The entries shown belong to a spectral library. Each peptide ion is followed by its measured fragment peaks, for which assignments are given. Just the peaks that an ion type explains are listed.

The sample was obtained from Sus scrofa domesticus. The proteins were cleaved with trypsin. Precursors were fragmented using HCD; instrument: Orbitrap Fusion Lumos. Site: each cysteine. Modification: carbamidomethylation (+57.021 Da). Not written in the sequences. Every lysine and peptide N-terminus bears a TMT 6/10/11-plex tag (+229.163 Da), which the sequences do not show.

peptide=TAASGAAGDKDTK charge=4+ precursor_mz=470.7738
230.170 78 whole tag
303.223 7 a(1)
331.217 22 b(1)
374.260 9 a(2)
376.275 41 y(1)
402.255 60 b(2)
445.297 13 a(3)
473.292 55 b(3)
475.307 26 y(4)++
477.323 37 y(2)
530.313 10 internal GDK
532.328 8 a(4)
532.821 10 y(5)++
542.313 25 b(4)-H2O
552.326 7 y(6)-H2O++
560.324 35 b(4)
561.331 65 y(6)++
589.350 9 a(5)
592.349 16 y(3)
596.850 34 y(7)++
599.335 16 b(5)-H2O
617.345 100 b(5)
645.339 14 internal GDKD
660.387 16 a(6)
688.382 30 b(6)
Posterior probability: 99%

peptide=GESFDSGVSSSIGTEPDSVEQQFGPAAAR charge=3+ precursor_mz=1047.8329
120.081 7 Imm-F
175.119 21 y(1)
185.092 7 internal PD-CO
213.087 16 internal PD
226.118 7 internal GPA
230.170 30 whole tag
240.134 6 internal PAA
246.156 7 y(2)
282.108 11 internal PDS-H2O
300.119 15 internal PDS
317.193 7 y(3)
416.234 18 b(2)
485.283 13 y(5)
503.266 22 b(3)
525.278 7 y(6)-NH3
542.304 28 y(6)
622.340 8 a(4)
650.335 19 b(4)
689.372 17 y(7)
765.361 69 b(5)
817.431 11 y(8)
852.393 28 b(6)
881.420 8 a(7)
891.404 11 b(7)-H2O
909.414 100 b(7)
928.464 6 y(9)-NH3
945.489 17 y(9)
980.487 19 a(8)
1008.482 21 b(8)
1074.531 15 y(10)
1095.515 8 b(9)
1164.536 7 b(10)-H2O
1251.567 13 b(11)-H2O
1260.630 16 y(12)
1269.578 6 b(11)
1472.710 17 y(14)
Posterior probability: 99%

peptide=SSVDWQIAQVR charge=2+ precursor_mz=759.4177
158.092 11 y(1)-NH3
159.092 27 Imm-W
175.119 39 y(1)
200.103 9 internal AQ
230.170 76 whole tag
257.161 10 y(2)-NH3
289.207 14 a(1)
313.187 8 internal QIA
315.145 15 internal WQ
317.202 27 b(1)
404.235 17 b(2)
430.172 10 internal DWQ
473.284 11 y(4)
475.308 11 a(3)
503.303 15 b(3)
586.367 8 y(5)
618.330 100 b(4)
804.409 26 b(5)
900.504 73 y(7)
904.472 11 a(6)
932.467 47 b(6)
1015.531 9 y(8)
1045.550 9 b(7)
1116.588 8 b(8)
1201.629 8 y(10)
Posterior probability: 99%